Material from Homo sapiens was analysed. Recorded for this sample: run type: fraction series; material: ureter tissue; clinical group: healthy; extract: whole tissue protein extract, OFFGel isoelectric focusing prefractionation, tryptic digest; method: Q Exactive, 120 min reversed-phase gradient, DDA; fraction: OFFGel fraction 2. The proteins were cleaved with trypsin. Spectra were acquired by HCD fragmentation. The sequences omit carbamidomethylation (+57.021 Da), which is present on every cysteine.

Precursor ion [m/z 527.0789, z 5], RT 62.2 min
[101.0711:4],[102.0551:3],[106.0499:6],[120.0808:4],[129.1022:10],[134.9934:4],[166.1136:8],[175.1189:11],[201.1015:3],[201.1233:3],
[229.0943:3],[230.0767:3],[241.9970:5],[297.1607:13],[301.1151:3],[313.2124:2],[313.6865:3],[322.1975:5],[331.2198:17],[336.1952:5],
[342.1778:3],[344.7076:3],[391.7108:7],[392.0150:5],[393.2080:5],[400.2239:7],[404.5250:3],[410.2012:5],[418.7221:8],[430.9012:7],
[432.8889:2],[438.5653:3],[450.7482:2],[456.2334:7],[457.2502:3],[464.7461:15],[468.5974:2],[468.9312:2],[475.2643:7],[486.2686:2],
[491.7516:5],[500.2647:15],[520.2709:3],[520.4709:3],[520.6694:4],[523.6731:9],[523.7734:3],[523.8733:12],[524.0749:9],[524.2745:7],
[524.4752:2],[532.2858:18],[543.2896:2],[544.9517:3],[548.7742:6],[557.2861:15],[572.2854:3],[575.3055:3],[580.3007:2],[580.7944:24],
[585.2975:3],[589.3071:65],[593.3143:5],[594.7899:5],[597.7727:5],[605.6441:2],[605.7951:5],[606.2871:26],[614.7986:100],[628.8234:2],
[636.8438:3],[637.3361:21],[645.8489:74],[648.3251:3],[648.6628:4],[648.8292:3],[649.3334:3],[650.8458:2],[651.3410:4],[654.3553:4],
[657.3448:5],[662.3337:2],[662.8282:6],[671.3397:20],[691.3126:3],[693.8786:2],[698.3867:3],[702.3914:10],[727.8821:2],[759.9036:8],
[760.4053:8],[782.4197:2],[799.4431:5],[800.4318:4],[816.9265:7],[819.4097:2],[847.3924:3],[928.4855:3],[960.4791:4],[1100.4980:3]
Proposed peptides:
- KGRDTLQEANDILNNLKDFDRR | 99%
Error: +2.1 ppm; Bond coverage: 15 of 21; Protein's organism: Homo sapiens; Neutral mass: 2630.358 Da
Ion assignments: 101.0711 [imm Q]; 102.0551 [imm E]; 120.0808 [imm F]; 166.1136 [y2(2+)]; 175.1189 [y1]; 229.0943 [internal NN]; 230.0767 [internal ND]; 297.1607 [y4(2+)]; 301.1151 [internal AND]; 331.2198 [y2]; 336.1952 [b6(2+)]; 342.1778 [internal LNN]; 391.7108 [b7-NH3(2+)]; 393.2080 [y9(3+)]; 400.2239 [b7(2+)]; 410.2012 [b11(3+)]; 418.7221 [y6(2+)]; 430.9012 [y10(3+)]; 456.2334 [b8-NH3(2+)]; 457.2502 [b4]; 464.7461 [b8(2+)]; 468.5974 [y11(3+)]; 468.9312 [y11(3+) iso1]; 475.2643 [y7(2+)]; 486.2686 [internal RDTL]; 491.7516 [b9-NH3(2+)]; 500.2647 [b9(2+)]; 523.6731 [precursor-NH3(5+)]; 523.7734 [y8-NH3(2+)]; 523.8733 [precursor-NH3(5+) iso1]; 524.0749 [precursor-NH3(5+) iso2]; 524.2745 [precursor-NH3(5+) iso3]; 532.2858 [y8(2+)]; 544.9517 [y13(3+)]; 548.7742 [b10-NH3(2+)]; 557.2861 [b10(2+)]; 575.3055 [y4-H2O]; 580.3007 [y9-H2O(2+)]; 580.7944 [y9-NH3(2+)]; 589.3071 [y9(2+)]; 593.3143 [y4]; 605.7951 [b11-H2O(2+)]; 606.2871 [b11-NH3(2+)]; 614.7986 [b11(2+)]; 636.8438 [y10-H2O(2+)]; 637.3361 [y10-NH3(2+)]; 645.8489 [y10(2+)]; 654.3553 [b6-NH3]; 662.3337 [b12-H2O(2+)]; 662.8282 [b12-NH3(2+)]; 671.3397 [b12(2+)]; 691.3126 [y5-NH3]; 693.8786 [y11-NH3(2+)]; 702.3914 [y11(2+)]; 727.8821 [b13(2+)]; 759.9036 [y12(2+)]; 760.4053 [y12(2+) iso1]; 782.4197 [b7-NH3]; 799.4431 [b7]; 816.9265 [y13(2+)]; 819.4097 [y6-NH3]; 928.4855 [b8]